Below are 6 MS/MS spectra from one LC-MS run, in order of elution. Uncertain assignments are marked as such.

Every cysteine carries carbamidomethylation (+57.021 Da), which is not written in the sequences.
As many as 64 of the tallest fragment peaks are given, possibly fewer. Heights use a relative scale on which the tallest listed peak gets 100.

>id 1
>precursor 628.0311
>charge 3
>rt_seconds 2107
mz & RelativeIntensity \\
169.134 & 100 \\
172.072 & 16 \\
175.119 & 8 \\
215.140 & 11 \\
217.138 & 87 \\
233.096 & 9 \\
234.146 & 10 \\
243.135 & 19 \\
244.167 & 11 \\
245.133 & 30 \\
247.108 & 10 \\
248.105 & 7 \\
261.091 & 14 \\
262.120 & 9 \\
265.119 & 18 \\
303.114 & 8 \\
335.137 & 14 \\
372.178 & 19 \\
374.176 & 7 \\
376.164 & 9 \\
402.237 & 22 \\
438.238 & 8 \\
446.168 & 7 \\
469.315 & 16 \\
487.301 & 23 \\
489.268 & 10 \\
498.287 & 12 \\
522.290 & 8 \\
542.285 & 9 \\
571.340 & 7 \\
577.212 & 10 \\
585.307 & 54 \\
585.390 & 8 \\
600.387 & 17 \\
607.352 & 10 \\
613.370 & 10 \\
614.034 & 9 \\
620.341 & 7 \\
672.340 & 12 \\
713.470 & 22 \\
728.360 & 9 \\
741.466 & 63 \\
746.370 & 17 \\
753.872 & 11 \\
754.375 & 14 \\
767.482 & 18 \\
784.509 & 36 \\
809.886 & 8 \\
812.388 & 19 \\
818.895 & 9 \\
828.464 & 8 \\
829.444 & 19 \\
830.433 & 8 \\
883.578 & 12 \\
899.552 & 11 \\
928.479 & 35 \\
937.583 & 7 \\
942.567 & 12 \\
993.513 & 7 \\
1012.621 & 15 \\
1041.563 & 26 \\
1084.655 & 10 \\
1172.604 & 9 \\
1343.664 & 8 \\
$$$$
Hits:
1) ESAK[Carbamyl]DIINVKPLIDRK (prob. 15%)
2) ESAKDIINVK[Carbamyl]PLIDRK (prob. 10%)
3) [Carbamyl]-ESAKDIINVKPLIDRK (prob. 10%)
Same sequence; the site is what is uncertain.
Labelled peaks (top candidate): 741.466 is y6

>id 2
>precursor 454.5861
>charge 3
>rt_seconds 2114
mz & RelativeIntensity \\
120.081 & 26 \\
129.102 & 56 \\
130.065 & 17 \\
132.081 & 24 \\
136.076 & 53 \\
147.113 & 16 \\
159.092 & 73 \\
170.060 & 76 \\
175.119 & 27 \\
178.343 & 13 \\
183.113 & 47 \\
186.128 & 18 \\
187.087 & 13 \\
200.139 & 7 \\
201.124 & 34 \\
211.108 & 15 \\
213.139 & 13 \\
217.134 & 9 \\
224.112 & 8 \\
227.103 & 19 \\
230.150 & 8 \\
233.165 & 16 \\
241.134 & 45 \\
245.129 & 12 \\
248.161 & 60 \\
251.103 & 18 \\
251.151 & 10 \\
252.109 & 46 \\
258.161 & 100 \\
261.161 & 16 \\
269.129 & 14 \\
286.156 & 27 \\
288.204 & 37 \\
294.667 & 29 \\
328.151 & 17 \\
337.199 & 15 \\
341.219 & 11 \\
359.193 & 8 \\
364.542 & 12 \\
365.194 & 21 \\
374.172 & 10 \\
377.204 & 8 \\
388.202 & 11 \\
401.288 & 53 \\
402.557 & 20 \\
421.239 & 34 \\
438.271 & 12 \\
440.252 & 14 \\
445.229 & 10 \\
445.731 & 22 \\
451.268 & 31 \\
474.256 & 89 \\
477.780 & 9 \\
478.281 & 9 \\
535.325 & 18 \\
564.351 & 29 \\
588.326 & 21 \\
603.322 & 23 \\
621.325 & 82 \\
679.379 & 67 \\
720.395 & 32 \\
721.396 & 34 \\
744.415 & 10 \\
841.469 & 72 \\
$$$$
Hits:
1) [Carbamyl]-IGGHLPGVHYIR (prob. 85%)
Labelled peaks: 175.119 is y1 | 288.204 is y2 | 451.268 is y3 | 588.326 is y4 | 294.667 is y4++ | 744.415 is y6 | 841.469 is y7 | 421.239 is y7++ | 477.780 is y8++ | 364.542 is y9+++ | 402.557 is y11+++ | 286.156 is y4-NH3++ | 129.102 is a1 | 252.109 is internal-GGH | 365.194 is internal-GGHL | 136.076 is Imm-Y | 478.281 is y8++ iso1

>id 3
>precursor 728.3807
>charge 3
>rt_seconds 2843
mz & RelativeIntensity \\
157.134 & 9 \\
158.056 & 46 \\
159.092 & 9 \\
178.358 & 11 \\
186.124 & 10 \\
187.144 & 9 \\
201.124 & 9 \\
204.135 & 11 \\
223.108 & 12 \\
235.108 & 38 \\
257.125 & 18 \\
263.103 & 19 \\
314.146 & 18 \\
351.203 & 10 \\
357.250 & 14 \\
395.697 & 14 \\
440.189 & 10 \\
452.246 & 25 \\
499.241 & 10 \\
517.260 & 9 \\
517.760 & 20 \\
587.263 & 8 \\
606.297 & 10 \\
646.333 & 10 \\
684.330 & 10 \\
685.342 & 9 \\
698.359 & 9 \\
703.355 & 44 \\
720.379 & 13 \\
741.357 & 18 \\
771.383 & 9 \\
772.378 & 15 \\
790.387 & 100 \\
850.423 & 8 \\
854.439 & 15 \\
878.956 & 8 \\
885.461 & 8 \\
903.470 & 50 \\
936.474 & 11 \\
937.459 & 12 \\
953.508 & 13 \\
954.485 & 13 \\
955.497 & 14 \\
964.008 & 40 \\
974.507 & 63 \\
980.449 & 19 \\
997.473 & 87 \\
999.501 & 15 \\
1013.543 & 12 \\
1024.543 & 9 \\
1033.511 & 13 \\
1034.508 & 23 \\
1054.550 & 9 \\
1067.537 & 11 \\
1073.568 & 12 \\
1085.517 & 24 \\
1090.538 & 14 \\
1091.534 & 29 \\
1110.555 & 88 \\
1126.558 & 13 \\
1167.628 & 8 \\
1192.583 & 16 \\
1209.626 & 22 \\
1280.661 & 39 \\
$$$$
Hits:
1) [Carbamyl]-NVGLDRPSDLVALSGGHTFGK (prob. 90%)
Labelled peaks: 204.135 is y2 | 351.203 is y3 | 646.333 is y6 | 703.355 is y7 | 790.387 is y8 | 395.697 is y8++ | 903.470 is y9 | 974.507 is y10 | 1073.568 is y11 | 878.956 is y17++ | 964.008 is y19++ | 1013.543 is y20++ | 158.056 is b1 | 257.125 is b2 | 314.146 is b3 | 698.359 is b6 | 997.473 is b9 | 499.241 is b9++ | 1110.555 is b10 | 1209.626 is b11 | 1280.661 is b12 | 186.124 is y2-H2O | 685.342 is y7-H2O | 772.378 is y8-H2O | 885.461 is y9-H2O | 955.497 is y19-NH3++ | 980.449 is b9-NH3 | 201.124 is internal-LS

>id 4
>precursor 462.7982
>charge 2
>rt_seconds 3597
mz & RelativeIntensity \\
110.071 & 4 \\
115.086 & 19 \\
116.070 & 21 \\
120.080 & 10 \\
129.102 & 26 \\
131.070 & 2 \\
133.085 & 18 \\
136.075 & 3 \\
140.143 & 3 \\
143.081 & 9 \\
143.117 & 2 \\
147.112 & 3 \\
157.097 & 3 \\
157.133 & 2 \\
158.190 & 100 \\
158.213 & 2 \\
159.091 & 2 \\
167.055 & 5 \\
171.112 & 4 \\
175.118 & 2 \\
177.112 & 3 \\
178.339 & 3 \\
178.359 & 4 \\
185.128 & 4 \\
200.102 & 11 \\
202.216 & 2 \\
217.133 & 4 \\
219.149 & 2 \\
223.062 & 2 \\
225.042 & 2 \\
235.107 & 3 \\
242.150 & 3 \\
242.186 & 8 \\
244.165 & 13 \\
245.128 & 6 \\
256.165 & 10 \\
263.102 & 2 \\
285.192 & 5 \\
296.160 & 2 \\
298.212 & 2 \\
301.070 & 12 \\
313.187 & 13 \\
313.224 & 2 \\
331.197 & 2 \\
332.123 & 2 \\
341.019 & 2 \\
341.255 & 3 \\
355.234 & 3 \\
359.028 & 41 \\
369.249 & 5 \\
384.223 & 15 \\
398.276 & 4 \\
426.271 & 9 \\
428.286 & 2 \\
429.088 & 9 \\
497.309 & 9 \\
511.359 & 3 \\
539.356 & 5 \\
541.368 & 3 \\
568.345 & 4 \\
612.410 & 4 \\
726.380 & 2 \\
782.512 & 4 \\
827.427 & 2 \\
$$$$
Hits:
1) [Carbamyl]-VGLALALKP (prob. 65%)
2) [Carbamyl]-VGIALALKP (prob. 20%)
The I/L forms fit the peaks equally well.
Labelled peaks (top candidate): 116.070 is y1 | 244.165 is y2 | 428.286 is y4 | 541.368 is y5 | 612.410 is y6 | 782.512 is y8 | 143.081 is b1 | 200.102 is b2 | 313.187 is b3 | 384.223 is b4 | 497.309 is b5 | 568.345 is b6 | 115.086 is a1 | 285.192 is a3 | 242.150 is internal-GLA | 256.165 is internal-ALA | 298.212 is internal-LAL | 313.224 is internal-ALK | 355.234 is internal-GLAL | 369.249 is internal-LALA

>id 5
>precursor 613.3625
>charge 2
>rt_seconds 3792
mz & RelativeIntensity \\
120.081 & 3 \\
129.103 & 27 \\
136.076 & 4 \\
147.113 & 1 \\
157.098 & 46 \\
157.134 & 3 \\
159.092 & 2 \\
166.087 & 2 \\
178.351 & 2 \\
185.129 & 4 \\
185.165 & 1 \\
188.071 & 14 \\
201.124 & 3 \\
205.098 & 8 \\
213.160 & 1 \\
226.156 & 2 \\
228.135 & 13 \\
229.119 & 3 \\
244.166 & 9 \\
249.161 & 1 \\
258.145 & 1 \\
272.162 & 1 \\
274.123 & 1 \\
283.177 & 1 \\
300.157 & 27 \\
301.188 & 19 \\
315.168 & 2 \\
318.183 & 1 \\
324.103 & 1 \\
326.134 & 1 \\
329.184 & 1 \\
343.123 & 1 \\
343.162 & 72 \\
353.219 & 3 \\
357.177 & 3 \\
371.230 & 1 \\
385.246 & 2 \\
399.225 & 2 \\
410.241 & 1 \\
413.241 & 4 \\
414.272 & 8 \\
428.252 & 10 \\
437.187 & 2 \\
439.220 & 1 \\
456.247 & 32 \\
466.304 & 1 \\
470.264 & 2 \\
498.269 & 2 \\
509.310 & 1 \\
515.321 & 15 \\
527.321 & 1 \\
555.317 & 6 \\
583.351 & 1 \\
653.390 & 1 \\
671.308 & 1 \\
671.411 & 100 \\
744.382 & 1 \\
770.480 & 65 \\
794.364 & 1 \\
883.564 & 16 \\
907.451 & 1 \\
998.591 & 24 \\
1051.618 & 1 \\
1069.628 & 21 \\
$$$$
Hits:
1) [Carbamyl]-LADLVGVTLGPK (prob. 85%)
Labelled peaks: 147.113 is y1 | 244.166 is y2 | 301.188 is y3 | 414.272 is y4 | 515.321 is y5 | 671.411 is y7 | 770.480 is y8 | 883.564 is y9 | 998.591 is y10 | 1069.628 is y11 | 157.098 is b1 | 228.135 is b2 | 343.162 is b3 | 456.247 is b4 | 555.317 is b5 | 226.156 is y2-H2O | 283.177 is y3-H2O | 1051.618 is y11-H2O | 129.103 is a1 | 315.168 is a3 | 428.252 is a4 | 527.321 is a5 | 185.165 is internal-LV-CO | 201.124 is internal-VT | 213.160 is internal-LV | 229.119 is internal-DL | 258.145 is internal-GVT | 272.162 is internal-TLG | 300.157 is internal-ADL | 371.230 is internal-GVTL | 399.225 is internal-ADLV

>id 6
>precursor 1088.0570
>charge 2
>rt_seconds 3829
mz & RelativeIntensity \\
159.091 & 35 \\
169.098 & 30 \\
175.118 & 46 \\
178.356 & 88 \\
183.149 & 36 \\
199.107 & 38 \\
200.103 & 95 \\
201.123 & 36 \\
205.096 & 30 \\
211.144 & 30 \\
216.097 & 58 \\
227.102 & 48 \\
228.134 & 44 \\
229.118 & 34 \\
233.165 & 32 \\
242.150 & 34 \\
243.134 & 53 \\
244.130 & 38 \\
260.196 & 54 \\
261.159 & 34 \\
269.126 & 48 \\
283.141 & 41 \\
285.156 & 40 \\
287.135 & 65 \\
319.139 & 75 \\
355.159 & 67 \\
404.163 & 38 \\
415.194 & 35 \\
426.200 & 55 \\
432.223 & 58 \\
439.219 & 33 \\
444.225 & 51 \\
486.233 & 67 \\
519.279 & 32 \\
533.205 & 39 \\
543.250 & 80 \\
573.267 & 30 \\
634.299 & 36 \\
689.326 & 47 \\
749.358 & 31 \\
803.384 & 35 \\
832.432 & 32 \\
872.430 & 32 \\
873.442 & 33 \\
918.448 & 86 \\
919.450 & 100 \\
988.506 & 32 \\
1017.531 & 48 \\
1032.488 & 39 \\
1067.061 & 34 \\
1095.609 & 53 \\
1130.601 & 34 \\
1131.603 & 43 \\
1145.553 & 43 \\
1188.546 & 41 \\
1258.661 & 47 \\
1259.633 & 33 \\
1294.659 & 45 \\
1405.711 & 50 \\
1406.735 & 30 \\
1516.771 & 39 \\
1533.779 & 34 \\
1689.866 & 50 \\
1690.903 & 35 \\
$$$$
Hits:
1) [Carbamyl]-GVSQAGVQFYHDLIDELIK (prob. 90%)
Labelled peaks: 260.196 is y2 | 1095.609 is y9 | 1258.661 is y10 | 1405.711 is y11 | 1533.779 is y12 | 1689.866 is y14 | 988.506 is y17++ | 200.103 is b2 | 287.135 is b3 | 415.194 is b4 | 486.233 is b5 | 543.250 is b6 | 1516.771 is y12-NH3 | 269.126 is b3-H2O | 228.134 is internal-AGV | 285.156 is internal-GVQ | 432.223 is internal-GVQF

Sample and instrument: The sample was taken from Arabidopsis thaliana. Sample details: material: whole seedlings; time: 11 days old. Peptides were produced with trypsin as the protease. The measurements used Orbitrap Fusion Lumos as the mass spectrometer and HCD for fragmentation.